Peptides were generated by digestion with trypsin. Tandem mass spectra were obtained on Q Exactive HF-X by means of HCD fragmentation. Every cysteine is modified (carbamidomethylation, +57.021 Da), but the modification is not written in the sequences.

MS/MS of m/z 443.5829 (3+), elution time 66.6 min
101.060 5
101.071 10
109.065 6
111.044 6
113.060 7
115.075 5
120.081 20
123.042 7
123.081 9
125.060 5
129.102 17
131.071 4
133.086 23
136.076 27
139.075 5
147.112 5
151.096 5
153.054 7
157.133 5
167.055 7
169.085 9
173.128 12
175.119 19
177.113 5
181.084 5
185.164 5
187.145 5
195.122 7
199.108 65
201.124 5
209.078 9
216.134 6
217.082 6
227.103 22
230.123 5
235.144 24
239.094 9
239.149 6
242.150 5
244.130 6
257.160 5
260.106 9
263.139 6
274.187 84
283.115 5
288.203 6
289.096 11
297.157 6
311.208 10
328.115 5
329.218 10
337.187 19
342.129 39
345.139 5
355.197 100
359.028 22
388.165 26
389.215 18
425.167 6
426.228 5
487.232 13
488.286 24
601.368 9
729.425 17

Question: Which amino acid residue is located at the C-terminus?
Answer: That is arginine (R).

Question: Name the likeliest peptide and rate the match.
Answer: VCQVIGAIVDVR
Confidence: 99%

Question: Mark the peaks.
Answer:
101.071,immonium Q
175.119,y1
242.150,internal IGA
257.160,y2-NH3
260.106,b2
274.187,y2
388.165,b3
389.215,y3
487.232,b4
488.286,y4
601.368,y5
729.425,y7

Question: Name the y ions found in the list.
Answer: y1, y2, y3, y4, y5 and y7.

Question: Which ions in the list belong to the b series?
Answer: b2, b3 and b4.